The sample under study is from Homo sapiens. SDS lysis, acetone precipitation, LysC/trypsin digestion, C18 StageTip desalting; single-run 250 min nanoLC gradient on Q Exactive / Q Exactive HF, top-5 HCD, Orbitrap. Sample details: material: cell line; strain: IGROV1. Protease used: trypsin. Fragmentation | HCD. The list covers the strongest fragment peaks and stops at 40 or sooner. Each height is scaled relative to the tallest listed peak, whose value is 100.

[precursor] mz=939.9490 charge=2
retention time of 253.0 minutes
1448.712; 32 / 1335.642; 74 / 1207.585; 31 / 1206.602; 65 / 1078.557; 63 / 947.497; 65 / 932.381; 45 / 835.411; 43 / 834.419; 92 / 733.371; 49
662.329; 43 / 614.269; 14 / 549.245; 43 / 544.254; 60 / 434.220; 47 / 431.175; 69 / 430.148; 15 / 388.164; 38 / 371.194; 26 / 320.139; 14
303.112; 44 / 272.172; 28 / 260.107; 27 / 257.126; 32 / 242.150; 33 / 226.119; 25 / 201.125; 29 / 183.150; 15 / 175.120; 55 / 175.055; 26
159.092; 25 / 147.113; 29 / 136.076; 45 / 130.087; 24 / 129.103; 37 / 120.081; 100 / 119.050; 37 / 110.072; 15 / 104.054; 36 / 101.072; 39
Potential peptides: {"(+43.01)-MQQLEQMLTALDQMR": 0.99}
Precursor error: +2.0 ppm; Bonds covered: 13 of 14; Source protein: Signal transducer and activator of transcription 3 (STAT3, P40763); Taxon: Homo sapiens; Measured neutral mass: 1877.883 Da
Annotated peaks: [(101.07, "imm Q"), (104.05, "imm M"), (175.06, "b1"), (175.12, "y1"), (242.15, "QL internal"), (257.13, "QQ internal"), (260.11, "QM internal"), (303.11, "b2"), (371.19, "QLE internal"), (431.18, "b3"), (434.22, "y3"), (544.25, "b4"), (549.25, "y4"), (662.33, "y5"), (733.37, "y6"), (834.42, "y7"), (932.38, "b7"), (947.50, "y8"), (1078.56, "y9"), (1206.60, "y10"), (1335.64, "y11"), (1448.71, "y12")]